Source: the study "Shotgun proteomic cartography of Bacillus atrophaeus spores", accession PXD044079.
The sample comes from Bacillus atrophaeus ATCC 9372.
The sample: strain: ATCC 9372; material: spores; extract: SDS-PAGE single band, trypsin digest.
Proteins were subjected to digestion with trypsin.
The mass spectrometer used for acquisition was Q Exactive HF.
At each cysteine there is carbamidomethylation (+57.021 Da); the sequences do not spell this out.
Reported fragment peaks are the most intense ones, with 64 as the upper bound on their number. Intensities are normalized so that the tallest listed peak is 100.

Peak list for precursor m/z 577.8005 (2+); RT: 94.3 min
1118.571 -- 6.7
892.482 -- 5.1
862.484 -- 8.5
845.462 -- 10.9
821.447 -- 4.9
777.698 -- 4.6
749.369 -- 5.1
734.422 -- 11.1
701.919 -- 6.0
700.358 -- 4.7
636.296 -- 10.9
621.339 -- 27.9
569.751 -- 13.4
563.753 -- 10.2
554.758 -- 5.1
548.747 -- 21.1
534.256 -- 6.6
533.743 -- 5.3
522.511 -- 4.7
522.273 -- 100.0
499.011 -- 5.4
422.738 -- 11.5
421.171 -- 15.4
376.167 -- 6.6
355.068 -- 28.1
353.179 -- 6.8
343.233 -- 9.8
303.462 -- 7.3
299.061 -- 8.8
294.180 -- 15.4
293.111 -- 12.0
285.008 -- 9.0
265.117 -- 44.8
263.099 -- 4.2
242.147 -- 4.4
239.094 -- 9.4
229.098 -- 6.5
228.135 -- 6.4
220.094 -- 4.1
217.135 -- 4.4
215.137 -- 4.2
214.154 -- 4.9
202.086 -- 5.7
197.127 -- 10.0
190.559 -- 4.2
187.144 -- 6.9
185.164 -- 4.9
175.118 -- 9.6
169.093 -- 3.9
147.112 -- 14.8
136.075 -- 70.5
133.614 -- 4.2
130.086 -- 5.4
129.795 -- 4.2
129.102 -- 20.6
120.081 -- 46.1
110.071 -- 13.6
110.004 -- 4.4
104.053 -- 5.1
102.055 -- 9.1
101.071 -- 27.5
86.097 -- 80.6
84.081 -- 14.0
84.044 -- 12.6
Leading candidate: YEQLVPMFK (almost certain)
PTMs: none | Calculated monoisotopic mass: 1153.5842 Da | Error: +2.0 ppm | Bond coverage: 6 of 8 | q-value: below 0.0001 | From protein: Ribonuclease R (rnr, A0ABM5M0Y5) | Species: Bacillus atrophaeus | Measured neutral mass: 1153.586 Da | Order taken from the database: Y1-E2, P6-M7
Ions assigned: 147.112 = y1+, 294.180 = y2+, 522.273 = y4+, 621.339 = y5+, 734.422 = y6+, 862.484 = y7+, 293.111 = b2+, 421.171 = b3+, 534.256 = b4+, 129.102 = y1-H2O+, 130.086 = y1-NH3+, 845.462 = y7-NH3+, 265.117 = a2+, 197.127 = internal-VP, 214.154 = internal-QL-CO, 229.098 = internal-PM, 242.147 = internal-QL, 376.167 = internal-PMF, 84.044 = E-H2O immonium, 84.081 = K-NH3 immonium, 86.097 = L/I immonium, 101.071 = Q immonium, 102.055 = E immonium, 104.053 = M immonium, 120.081 = F immonium, 136.075 = Y immonium